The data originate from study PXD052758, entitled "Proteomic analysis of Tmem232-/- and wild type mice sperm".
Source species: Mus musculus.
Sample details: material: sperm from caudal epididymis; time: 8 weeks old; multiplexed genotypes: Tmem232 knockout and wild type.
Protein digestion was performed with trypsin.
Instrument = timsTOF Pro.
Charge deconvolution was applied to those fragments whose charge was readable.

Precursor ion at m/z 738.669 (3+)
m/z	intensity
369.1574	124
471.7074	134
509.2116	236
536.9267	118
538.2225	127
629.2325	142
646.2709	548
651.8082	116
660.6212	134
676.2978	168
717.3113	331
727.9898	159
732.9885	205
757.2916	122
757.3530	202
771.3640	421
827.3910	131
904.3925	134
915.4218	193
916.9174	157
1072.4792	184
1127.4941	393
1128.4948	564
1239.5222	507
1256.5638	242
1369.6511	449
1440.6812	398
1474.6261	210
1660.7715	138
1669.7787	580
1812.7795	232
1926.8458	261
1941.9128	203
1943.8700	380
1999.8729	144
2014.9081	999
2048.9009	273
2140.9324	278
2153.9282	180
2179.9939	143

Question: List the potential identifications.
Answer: AQANC(cam)QTALQGPAWAHC(cam)SSR (prob. 99%)

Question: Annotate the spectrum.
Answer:
- y18, 2014.9081
- y15, 1669.7787
- y10, 1128.4948
- y5, 646.2709
- y11-NH3, 1239.5222
- y12, 1369.6511
- y14²⁺, 771.3640
- y13, 1440.6812
- y17, 1943.8700
- y6, 717.3113
- y17-NH3, 1926.8458
- y11, 1256.5638
- y4, 509.2116
- y16-NH3, 1812.7795
- parent-NH3³⁺, 732.9885
- y16²⁺, 915.4218
- b7-NH3, 757.2916